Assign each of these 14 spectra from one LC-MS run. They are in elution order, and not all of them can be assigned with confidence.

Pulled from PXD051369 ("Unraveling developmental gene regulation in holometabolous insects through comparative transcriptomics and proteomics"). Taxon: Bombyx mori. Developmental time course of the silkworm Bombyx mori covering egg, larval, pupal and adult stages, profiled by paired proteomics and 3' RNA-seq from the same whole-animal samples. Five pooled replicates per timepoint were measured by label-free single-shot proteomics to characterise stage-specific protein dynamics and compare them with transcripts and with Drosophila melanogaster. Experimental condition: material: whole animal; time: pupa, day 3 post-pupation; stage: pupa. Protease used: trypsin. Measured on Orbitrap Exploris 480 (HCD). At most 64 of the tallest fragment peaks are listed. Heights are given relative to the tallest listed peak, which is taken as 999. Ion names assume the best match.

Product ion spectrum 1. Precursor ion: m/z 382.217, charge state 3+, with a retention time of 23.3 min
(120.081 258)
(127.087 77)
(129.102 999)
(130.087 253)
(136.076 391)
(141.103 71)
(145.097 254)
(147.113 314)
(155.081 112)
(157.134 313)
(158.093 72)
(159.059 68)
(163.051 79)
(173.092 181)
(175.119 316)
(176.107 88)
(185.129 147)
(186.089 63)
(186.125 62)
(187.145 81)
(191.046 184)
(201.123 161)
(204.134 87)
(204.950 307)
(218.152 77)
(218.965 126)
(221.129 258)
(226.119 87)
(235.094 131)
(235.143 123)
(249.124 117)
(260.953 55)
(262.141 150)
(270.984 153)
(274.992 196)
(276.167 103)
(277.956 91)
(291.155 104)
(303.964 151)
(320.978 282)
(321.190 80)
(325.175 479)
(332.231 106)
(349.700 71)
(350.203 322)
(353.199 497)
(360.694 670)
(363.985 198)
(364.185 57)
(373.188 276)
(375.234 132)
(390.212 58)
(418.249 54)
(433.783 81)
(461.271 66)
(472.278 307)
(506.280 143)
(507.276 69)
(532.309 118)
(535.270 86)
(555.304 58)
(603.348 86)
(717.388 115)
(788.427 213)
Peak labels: {"y1": 147.113, "y2": 332.231, "y3": 461.271, "y4": 532.309, "y5": 603.348, "y6": 717.388, "y7": 788.427, "b2": 173.092, "y1-H2O": 129.102, "y1-NH3": 130.087, "b2-H2O": 155.081, "b3-H2O": 226.119, "a2": 145.097}
What it could be:
1. ATAIANAAEK[Carbamidomethyl]K 75%
Observed mass: 1143.629 Da

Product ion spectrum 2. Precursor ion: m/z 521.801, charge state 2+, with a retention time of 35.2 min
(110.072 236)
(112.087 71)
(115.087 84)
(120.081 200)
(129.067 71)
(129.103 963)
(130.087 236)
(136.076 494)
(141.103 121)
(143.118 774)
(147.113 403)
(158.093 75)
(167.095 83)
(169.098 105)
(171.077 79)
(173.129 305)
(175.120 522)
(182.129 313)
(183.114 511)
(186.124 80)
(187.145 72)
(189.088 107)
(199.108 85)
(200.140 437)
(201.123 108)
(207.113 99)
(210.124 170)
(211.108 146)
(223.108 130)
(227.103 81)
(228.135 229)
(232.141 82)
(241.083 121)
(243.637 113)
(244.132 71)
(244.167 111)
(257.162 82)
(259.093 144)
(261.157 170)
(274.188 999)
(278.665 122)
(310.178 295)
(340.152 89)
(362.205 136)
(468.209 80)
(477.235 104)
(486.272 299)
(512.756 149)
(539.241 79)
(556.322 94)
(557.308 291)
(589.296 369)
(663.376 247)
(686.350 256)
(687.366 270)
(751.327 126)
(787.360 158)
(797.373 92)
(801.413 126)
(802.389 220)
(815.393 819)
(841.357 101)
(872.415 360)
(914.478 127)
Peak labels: {"y1": 147.113, "y2": 261.157, "y4": 477.235, "y6": 687.366, "y7": 801.413, "y1-H2O": 129.103, "y1-NH3": 130.087, "y2-NH3": 244.132}
What it could be:
1. KLNPLTN[Deamidated]NK 50%
2. KLNPLTNN[Deamidated]K 25%
Positional isomers that this scan does not fully resolve.
Observed mass: 1041.587 Da

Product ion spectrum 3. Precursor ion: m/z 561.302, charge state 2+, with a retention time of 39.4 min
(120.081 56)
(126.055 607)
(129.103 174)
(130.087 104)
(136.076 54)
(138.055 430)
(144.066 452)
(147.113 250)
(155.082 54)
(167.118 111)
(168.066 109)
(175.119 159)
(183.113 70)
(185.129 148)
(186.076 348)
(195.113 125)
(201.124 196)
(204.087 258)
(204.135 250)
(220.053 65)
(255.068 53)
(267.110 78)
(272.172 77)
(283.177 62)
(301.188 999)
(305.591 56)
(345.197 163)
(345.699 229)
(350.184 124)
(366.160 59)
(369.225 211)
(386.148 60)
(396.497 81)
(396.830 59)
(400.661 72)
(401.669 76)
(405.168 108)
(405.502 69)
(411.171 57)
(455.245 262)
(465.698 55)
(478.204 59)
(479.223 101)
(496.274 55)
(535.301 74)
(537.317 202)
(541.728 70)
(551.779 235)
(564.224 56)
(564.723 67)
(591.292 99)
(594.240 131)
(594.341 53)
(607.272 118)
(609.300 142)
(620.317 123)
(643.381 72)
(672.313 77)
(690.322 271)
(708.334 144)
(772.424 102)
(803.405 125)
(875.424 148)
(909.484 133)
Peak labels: {"y1": 147.113, "y2": 204.135, "y3": 301.188, "y7": 643.381, "y8": 772.424, "y9": 909.484, "y9++": 455.245, "b3": 350.184, "b4": 479.223, "b7": 708.334, "y1-H2O": 129.103, "y1-NH3": 130.087, "y3-H2O": 283.177, "b2-H2O": 195.113, "b7-H2O": 690.322, "b8-H2O": 803.405, "a2": 185.129}
What it could be:
1. [Acetyl]-AVHEGATIPGK 80%
Observed mass: 1120.589 Da

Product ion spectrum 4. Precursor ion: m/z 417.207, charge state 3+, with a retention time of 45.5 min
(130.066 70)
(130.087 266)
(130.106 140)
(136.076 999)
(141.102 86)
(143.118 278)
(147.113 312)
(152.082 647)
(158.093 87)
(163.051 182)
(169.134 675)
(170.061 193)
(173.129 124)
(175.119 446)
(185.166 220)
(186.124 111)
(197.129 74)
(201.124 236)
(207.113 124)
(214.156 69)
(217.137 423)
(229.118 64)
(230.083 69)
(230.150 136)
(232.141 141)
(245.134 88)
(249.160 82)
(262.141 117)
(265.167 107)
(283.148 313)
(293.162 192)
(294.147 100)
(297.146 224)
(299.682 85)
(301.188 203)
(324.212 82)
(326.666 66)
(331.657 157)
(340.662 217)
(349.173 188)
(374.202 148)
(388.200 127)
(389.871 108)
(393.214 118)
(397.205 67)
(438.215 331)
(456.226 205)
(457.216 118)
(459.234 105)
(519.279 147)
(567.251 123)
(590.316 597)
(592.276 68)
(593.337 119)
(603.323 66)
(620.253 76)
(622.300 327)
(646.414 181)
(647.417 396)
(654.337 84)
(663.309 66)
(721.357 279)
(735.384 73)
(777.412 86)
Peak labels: {"y1": 147.113, "y2": 294.147, "y3": 457.216, "b2": 293.162, "b3": 456.226, "b4++": 297.146, "b5++": 340.662, "b6++": 397.205, "y1-NH3": 130.087, "y2-CH4SO": 230.150, "y3-CH4SO": 393.214, "b3-H2O": 438.215, "b5-H2O++": 331.657, "b6-H2O++": 388.200, "a1": 152.082, "a2": 265.167, "imm(Y)": 136.076}
What it could be:
1. [Acetyl]-HLYHSLYM[Oxidation]K 65%
Observed mass: 1248.599 Da

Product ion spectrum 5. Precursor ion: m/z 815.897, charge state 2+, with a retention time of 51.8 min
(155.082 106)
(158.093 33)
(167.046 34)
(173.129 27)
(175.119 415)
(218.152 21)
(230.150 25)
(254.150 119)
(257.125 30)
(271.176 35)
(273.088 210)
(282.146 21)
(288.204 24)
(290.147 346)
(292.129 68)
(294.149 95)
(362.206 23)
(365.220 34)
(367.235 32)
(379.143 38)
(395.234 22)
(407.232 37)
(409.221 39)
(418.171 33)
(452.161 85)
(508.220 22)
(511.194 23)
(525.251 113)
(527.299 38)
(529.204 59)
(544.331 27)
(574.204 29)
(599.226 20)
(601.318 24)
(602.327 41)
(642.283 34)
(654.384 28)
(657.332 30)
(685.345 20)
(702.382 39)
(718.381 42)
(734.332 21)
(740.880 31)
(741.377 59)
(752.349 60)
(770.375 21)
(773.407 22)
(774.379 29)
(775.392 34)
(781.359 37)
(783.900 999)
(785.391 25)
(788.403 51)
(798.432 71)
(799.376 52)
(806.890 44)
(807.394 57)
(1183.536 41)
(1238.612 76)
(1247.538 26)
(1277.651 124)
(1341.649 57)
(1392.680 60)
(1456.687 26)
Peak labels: {"y1": 175.119, "y2": 290.147, "b2": 155.082, "b3": 254.150, "b4": 367.235, "b12": 1341.649, "b13": 1456.687, "y1-NH3": 158.093, "y5-NH3": 657.332, "y6-H2O": 785.391, "y10-NH3": 1247.538, "b12-CH4SO": 1277.651, "b13-CH4SO": 1392.680, "prec-CH4SO++": 783.900, "prec-H2O++": 806.890, "prec-H2O++ M+1": 807.394}
What it could be:
1. [Delta:H(2)C(2)]-AGVLGQM[Oxidation]EELRDDR 40%
Observed mass: 1629.779 Da

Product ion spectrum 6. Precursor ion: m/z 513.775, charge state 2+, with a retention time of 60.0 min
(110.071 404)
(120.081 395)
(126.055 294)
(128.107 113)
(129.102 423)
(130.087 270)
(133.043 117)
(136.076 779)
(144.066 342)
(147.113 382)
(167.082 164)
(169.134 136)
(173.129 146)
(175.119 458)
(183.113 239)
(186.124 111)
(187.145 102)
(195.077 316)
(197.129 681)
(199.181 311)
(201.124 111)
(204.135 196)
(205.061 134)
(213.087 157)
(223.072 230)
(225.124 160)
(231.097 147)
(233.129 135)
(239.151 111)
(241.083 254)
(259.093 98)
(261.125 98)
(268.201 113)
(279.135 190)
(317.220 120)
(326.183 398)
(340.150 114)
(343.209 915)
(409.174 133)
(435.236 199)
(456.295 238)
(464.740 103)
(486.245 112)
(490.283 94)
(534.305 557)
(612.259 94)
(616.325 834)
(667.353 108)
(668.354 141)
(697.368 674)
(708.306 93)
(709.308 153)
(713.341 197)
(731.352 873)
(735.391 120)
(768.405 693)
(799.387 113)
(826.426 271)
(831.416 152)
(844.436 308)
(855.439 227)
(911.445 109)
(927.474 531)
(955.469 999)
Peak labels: {"y1": 175.119, "y3": 343.209, "y4": 456.295, "y5": 616.325, "y6": 731.352, "y7": 844.436, "y8": 927.474, "b2": 183.113, "y3-NH3": 326.183, "y6-H2O": 713.341, "y7-H2O": 826.426, "a3": 268.201, "imm(C(cam))": 133.043}
What it could be:
1. VT[Dehydrated]LDC[Carbamidomethyl]IPAR 60%
2. VTLD[Dehydrated]C[Carbamidomethyl]IPAR 25%
Positional isomers that this scan does not fully resolve.
Protein's organism: Bombyx mori; Observed mass: 1025.535 Da

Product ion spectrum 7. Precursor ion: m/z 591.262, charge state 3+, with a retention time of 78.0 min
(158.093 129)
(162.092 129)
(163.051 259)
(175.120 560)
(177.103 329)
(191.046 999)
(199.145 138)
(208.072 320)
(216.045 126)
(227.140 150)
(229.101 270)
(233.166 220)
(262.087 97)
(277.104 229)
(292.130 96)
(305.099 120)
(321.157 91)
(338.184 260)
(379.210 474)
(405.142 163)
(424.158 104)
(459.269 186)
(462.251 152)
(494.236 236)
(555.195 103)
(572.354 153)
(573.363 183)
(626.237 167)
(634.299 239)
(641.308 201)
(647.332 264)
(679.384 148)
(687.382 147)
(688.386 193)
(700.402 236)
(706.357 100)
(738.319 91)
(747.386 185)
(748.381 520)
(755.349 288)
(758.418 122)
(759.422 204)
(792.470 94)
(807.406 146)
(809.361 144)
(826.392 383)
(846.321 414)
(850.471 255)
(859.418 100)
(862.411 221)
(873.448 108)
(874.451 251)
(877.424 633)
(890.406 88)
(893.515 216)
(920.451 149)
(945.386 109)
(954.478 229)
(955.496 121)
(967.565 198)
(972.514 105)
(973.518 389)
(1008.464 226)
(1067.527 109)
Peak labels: {"y1": 175.120, "y3": 379.210, "y4": 494.236, "y5": 641.308, "y5++": 321.157, "y6": 755.349, "y7": 826.392, "b4": 424.158, "b5": 555.195, "b6": 626.237, "b8": 846.321, "b9": 945.386, "y1-NH3": 158.093, "y6-NH3": 738.319, "y7-NH3": 809.361, "internal AYG": 292.130}
What it could be:
1. NGDHMAYGVANFDGFR selected as M+1 99%
Mods: none; Protein's organism: Bombyx mori; Observed mass: 1770.764 Da (M+1 peak); Order not shown by the fragments: N1-H4, Y7-G8, G14-F15

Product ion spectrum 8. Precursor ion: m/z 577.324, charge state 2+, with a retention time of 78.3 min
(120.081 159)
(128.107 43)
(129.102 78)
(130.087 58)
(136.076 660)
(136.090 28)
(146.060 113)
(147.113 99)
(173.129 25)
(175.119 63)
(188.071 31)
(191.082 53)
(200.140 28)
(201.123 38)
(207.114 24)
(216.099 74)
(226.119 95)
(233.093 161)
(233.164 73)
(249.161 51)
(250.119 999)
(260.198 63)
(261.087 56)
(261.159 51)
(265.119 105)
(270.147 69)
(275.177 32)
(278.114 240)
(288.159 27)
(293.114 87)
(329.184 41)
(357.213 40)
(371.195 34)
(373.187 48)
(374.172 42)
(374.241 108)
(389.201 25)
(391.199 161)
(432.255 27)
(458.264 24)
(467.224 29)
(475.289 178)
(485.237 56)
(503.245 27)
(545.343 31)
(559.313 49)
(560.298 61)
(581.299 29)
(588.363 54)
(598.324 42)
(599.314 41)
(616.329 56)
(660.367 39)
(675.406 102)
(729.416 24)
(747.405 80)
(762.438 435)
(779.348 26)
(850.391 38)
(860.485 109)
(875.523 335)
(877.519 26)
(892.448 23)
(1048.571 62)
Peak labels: {"y1": 147.113, "y2": 260.198, "y3": 374.241, "y4": 475.289, "y6": 675.406, "y7": 762.438, "y8": 875.523, "b2": 278.114, "b3": 391.199, "y1-H2O": 129.102, "y1-NH3": 130.087, "y3-NH3": 357.213, "y4-NH3": 458.264, "b2-NH3": 261.087, "b3-H2O": 373.187, "b3-NH3": 374.172, "a2": 250.119, "internal LS-CO": 173.129, "internal LS": 201.123, "internal TN": 216.099, "internal ITN": 329.184, "internal SSIT": 389.201, "imm(Y)": 136.076}
What it could be:
1. NYLSSITNIK selected as M+1 90%
Mods: none; Observed mass: 1152.633 Da (M+1 peak); Order not shown by the fragments: N1-Y2, S5-I6

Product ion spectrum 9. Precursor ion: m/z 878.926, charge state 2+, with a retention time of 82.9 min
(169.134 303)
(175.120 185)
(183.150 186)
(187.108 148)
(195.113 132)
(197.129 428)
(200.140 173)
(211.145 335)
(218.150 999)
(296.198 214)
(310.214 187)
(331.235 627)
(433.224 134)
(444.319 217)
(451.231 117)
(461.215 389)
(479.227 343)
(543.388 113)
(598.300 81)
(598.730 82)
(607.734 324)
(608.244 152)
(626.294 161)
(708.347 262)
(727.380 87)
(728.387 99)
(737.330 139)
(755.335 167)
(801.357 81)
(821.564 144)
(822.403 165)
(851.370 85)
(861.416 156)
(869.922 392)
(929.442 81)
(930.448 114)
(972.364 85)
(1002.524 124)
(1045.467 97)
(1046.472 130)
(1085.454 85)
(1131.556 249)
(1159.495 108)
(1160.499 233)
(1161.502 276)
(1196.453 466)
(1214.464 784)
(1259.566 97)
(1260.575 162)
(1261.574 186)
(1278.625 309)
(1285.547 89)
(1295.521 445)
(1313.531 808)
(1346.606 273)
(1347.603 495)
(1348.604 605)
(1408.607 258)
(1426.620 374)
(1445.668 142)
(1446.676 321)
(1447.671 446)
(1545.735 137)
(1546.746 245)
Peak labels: {"y2": 218.150, "y3": 331.235, "y4": 444.319, "y5": 543.388, "y10": 1131.556, "y11": 1278.625, "y12++": 708.347, "b4": 479.227, "b5": 626.294, "b6": 755.335, "b10": 1214.464, "b10++": 607.734, "b11": 1313.531, "b12": 1426.620, "y2-H2O": 200.140, "b2-H2O": 195.113, "b4-H2O": 461.215, "b6-H2O": 737.330, "b7-H2O": 851.370, "b10-H2O": 1196.453, "b10-H2O++": 598.730, "b11-H2O": 1295.521, "b12-H2O": 1408.607, "a4": 451.231, "a5": 598.300, "prec-H2O++": 869.922}
What it could be:
1. [Acetyl]-LGEHFENDDDVIIAK 70%
Observed mass: 1755.837 Da

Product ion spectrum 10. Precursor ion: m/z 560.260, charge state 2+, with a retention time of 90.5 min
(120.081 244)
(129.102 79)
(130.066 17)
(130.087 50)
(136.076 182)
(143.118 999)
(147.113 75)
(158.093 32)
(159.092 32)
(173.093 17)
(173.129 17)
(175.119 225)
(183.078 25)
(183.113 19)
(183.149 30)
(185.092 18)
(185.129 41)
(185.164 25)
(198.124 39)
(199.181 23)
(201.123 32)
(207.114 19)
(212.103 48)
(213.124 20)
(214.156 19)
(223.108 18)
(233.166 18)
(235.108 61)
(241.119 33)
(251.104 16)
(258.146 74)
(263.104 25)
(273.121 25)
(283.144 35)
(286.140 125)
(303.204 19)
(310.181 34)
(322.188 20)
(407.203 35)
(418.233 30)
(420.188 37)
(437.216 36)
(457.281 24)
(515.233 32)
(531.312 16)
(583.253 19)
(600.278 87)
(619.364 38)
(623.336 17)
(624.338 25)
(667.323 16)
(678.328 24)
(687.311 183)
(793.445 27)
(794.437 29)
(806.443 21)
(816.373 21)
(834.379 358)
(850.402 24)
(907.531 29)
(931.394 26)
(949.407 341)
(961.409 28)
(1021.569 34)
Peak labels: {"y1": 175.119, "y3": 437.216, "y4": 600.278, "y5": 687.311, "y6": 834.379, "y7": 949.407, "b2": 286.140, "y1-NH3": 158.093, "y2-NH3": 273.121, "y3-NH3": 420.188, "y4-NH3": 583.253, "y6-H2O": 816.373, "y7-H2O": 931.394, "a1": 143.118, "a2": 258.146, "internal FS-CO": 207.114, "internal SY-CO": 223.108, "internal FS": 235.108, "internal SY": 251.104, "internal DF": 263.104, "imm(F)": 120.081, "imm(Y)": 136.076}
What it could be:
1. [Carbamidomethyl]-IDFSYFDR 85%
Mods: carbamidomethylation on the N-terminus; Observed mass: 1118.505 Da; Order not shown by the fragments: F6-D7

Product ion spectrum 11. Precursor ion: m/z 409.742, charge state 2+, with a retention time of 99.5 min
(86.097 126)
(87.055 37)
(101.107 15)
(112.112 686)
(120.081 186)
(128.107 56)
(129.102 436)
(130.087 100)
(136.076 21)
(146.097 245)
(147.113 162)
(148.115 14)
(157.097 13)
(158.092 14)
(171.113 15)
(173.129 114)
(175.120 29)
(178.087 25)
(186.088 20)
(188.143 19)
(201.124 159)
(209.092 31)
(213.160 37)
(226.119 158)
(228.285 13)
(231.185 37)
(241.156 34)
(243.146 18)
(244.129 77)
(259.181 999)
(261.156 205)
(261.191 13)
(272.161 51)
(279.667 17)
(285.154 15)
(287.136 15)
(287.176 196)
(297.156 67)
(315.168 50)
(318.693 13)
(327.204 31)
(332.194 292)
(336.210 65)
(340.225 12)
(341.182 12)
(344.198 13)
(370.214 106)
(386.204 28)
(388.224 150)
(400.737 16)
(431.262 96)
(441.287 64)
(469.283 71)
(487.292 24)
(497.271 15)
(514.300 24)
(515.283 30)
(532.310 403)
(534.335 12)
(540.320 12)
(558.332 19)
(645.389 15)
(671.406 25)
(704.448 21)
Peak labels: {"y1": 147.113, "y2": 261.156, "y3": 332.194, "y4": 431.262, "y5": 532.310, "y6": 645.389, "b2": 287.176, "b3": 388.224, "b4": 487.292, "b5": 558.332, "y1-H2O": 129.102, "y1-NH3": 130.087, "y2-H2O": 243.146, "y2-NH3": 244.129, "y3-NH3": 315.168, "y5-H2O": 514.300, "y5-NH3": 515.283, "b3-H2O": 370.214, "b4-H2O": 469.283, "b5-H2O": 540.320, "a1": 146.097, "a2": 259.181, "prec-H2O++": 400.737, "internal AN-CO": 158.092, "internal VA": 171.113, "internal TV-CO": 173.129, "internal AN": 186.088, "internal TV": 201.124, "internal TVA": 272.161, "internal VAN": 285.154, "internal TVAN": 386.204, "imm(L/I)": 86.097, "imm(N)": 87.055, "imm(K)": 101.107, "imm(F)": 120.081, "y1 M+1": 148.115}
What it could be:
1. [Delta:H(2)C(2)]-FLTVANK 70%
Observed mass: 817.469 Da

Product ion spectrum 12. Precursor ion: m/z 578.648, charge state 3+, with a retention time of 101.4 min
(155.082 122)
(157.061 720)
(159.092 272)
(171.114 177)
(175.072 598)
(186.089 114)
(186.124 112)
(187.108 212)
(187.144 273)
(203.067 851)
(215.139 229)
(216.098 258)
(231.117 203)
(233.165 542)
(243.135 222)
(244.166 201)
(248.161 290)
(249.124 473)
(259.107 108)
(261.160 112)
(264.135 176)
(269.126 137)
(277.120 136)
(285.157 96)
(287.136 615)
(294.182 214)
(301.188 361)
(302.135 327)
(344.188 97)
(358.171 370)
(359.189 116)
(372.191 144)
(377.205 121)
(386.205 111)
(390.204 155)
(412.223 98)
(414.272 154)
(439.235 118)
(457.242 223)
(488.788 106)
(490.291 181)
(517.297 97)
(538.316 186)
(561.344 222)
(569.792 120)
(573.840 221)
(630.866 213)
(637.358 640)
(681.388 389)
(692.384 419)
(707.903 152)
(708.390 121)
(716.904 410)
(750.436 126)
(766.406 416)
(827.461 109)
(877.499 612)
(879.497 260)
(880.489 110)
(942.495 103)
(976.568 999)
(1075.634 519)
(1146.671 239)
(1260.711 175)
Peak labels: {"y2": 244.166, "y3": 301.188, "y4": 414.272, "y5": 561.344, "y6": 692.384, "y7": 877.499, "y8": 976.568, "y8++": 488.788, "y9": 1075.634, "y9++": 538.316, "y10": 1146.671, "y10++": 573.840, "y11": 1260.711, "y11++": 630.866, "y12++": 681.388, "y13++": 716.904, "b2": 203.067, "b3": 302.135, "y13-H2O++": 707.903, "y13-NH3++": 708.390, "a2": 175.072, "internal GP": 155.082, "internal VA": 171.114, "internal NA": 186.089, "internal TN": 216.098, "internal FL-CO": 233.165, "internal FL": 261.160, "internal ATN-H2O": 269.126, "internal NAV": 285.157, "internal ATN": 287.136, "internal ATNA": 358.171, "internal VATN": 386.205}
What it could be:
1. SDVATNAVVK[Carbamidomethyl]MFLGPK 75%
Observed mass: 1732.922 Da

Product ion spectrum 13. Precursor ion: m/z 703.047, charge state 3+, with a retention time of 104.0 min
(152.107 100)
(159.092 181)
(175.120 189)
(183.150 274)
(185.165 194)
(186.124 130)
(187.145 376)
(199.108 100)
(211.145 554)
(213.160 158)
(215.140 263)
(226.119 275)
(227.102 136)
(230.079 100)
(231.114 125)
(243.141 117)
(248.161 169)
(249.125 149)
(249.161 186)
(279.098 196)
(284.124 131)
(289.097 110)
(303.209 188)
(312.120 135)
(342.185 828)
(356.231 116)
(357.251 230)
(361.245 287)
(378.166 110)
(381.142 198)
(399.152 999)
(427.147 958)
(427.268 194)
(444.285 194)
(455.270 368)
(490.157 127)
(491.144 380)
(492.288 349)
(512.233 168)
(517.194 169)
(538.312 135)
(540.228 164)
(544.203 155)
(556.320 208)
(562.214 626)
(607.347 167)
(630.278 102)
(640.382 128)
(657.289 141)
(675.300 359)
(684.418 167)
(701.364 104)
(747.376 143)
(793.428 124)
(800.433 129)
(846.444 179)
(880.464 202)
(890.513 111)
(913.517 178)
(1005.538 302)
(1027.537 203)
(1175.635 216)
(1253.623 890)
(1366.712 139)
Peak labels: {"y3": 357.251, "y4": 444.285, "y5": 607.347, "y6": 793.428, "y7": 880.464, "y8": 1027.537, "y10": 1253.623, "y11": 1366.712, "b2": 215.140, "b6": 556.320, "a2": 187.145, "internal LGK[Carbamidomethyl]": 356.231, "imm(W)": 159.092}
What it could be:
1. LTNGLGK[Carbamidomethyl]IPEFSWYSPIK 60%
2. [Carbamidomethyl]-LTNGLGKIPEFSWYSPIK 5%
Positional isomers that this scan does not fully resolve.
Observed mass: 2106.119 Da

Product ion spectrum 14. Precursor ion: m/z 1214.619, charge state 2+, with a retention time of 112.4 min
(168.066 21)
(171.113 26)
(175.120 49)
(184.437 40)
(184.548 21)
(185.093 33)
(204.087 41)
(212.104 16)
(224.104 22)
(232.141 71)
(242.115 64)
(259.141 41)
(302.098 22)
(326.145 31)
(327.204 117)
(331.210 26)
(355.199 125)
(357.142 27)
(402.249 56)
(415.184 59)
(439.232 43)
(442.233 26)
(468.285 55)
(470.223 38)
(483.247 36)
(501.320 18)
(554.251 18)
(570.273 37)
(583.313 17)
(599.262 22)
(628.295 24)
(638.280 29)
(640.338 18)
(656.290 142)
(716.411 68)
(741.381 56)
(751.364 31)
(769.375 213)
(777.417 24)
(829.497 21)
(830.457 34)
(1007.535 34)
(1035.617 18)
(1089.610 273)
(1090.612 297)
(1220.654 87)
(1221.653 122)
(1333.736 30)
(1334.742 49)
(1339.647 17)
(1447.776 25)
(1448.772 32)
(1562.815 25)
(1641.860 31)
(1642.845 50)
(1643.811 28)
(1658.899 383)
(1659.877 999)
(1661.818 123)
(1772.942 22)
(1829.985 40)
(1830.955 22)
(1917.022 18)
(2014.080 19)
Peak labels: {"y1": 175.120, "y2": 232.141, "y3": 331.210, "y4": 402.249, "y5": 501.320, "y7": 716.411, "y8": 829.497, "y10": 1089.610, "y11": 1220.654, "y12": 1333.736, "y13": 1448.772, "y14": 1562.815, "y15": 1659.877, "y16": 1772.942, "y17": 1829.985, "y18": 1917.022, "y19": 2014.080, "y19++": 1007.535, "b2": 171.113, "b4": 415.184, "b6": 599.262, "b7": 656.290, "b8": 769.375, "b13": 1339.647, "y15-H2O": 1641.860, "y15-NH3": 1642.845, "b7-H2O": 638.280, "b8-H2O": 751.364, "a7": 628.295, "a8": 741.381, "internal PS": 185.093, "internal PN": 212.104, "internal PSG-H2O": 224.104, "internal PSG": 242.115, "internal GED": 302.098, "internal VAVG": 327.204, "internal PSGI": 355.199, "internal DPSG": 357.142, "y10 M+1": 1090.612, "y11 M+1": 1221.653}
What it could be:
1. IGEDPSGIPNN[Deamidated]LMPYISQVAVGR 55%
2. IGEDPSGIPN[Deamidated]NLMPYISQVAVGR 40%
Positional isomers that this scan does not fully resolve.
Protein's organism: Bombyx mori; Observed mass: 2427.223 Da